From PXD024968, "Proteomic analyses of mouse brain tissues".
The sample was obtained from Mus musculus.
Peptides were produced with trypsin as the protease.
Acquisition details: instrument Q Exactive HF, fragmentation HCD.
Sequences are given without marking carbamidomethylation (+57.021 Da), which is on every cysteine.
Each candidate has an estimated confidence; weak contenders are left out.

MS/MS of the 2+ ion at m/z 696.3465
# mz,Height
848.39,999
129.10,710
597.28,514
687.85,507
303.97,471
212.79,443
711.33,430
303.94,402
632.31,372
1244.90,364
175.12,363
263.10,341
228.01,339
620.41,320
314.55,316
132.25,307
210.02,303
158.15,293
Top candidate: KASEKHQNMYR
Probability correct: 90%
Elemental formula: C58H94N20O18S; Precursor error: +0.6 ppm; Share of listed intensity explained: 28%; From protein: Carnitine O-palmitoyltransferase 1, muscle isoform (Cpt1b, Q924X2); Protein positions: 635-645; Precursor neutral mass: 1390.678 Da; Order taken from the database: A2-K5, Q7-Y10
Interpreted peaks:
175.12	y1+
632.31	y10++
711.33	y5+
848.39	y6+